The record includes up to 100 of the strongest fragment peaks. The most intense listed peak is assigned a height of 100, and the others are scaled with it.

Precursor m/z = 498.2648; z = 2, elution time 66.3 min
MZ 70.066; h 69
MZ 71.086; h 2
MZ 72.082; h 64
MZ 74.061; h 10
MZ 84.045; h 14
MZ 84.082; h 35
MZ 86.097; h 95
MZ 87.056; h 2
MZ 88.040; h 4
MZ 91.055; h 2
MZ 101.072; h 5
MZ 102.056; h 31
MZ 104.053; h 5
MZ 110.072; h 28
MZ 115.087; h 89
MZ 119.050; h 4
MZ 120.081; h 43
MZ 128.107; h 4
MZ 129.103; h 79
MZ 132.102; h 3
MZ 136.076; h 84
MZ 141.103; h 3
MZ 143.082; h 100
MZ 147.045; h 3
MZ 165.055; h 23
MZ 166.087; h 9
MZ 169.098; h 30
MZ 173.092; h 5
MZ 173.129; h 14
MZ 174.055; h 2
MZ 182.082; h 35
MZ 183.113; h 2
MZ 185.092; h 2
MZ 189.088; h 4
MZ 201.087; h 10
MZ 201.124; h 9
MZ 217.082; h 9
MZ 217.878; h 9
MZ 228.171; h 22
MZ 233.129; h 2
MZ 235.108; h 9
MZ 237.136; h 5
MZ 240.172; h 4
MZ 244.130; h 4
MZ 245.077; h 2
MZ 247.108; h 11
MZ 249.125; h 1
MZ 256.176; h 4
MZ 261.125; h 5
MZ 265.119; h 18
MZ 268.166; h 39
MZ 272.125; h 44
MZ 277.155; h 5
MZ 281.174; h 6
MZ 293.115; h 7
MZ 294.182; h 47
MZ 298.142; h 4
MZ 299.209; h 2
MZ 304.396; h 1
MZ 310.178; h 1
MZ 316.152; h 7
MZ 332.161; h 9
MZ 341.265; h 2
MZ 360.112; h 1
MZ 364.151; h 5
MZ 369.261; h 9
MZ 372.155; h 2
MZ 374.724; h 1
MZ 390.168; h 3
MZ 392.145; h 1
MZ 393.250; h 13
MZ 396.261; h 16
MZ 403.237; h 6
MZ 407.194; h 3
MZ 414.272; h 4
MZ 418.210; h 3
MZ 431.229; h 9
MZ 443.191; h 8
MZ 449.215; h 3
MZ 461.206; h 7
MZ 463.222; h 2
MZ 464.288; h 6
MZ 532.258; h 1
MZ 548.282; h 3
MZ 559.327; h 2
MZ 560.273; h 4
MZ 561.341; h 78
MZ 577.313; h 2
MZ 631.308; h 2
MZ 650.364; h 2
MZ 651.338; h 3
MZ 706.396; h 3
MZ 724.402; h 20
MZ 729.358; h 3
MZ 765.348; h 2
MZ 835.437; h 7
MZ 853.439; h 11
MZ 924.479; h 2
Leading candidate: AAEYPAVKF, probability 0.99
Chemical formula: C48H70N10O13
Theoretical neutral mass: 994.5124 Da
Error: +2.7 ppm
Explained intensity: 67%
Bonds covered: 8 of 8
Ions assigned: b2 at 143.082; a2 at 115.087; imm. Y at 136.076; y5 at 561.341; imm. P at 70.066; imm. V at 72.082; y2 at 294.182; b3 at 272.125; imm. F at 120.081; int PAV at 268.166; imm. K-NH3 at 84.082; imm. E at 102.056; int PA at 169.098; int VK at 228.171; y6 at 724.402; int EY-CO at 265.119; int PAVK at 396.261; imm. E-H2O at 84.045; y3 at 393.250; y7 at 853.439; int AE at 201.087; int YPA at 332.161; int YPAV at 431.229; y1 at 166.087; y7-H2O at 835.437; int AEYP at 461.206; int EY at 293.115; y5²⁺ at 281.174; y4 at 464.288; int YP at 261.125; int AEY at 364.151; y2-NH3 at 277.155; int AE-CO at 173.092; a3 at 244.130; int PA-CO at 141.103; int EYP at 390.168; int EYP-H2O at 372.155; y8 at 924.479; int AVK at 299.209; int YP-CO at 233.129

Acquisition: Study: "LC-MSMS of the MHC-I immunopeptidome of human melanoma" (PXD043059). Sample origin: Homo sapiens. Experimental condition: extract: MHC class I immunoprecipitated peptides. Digestion enzyme: none used. Recorded on orbitrap.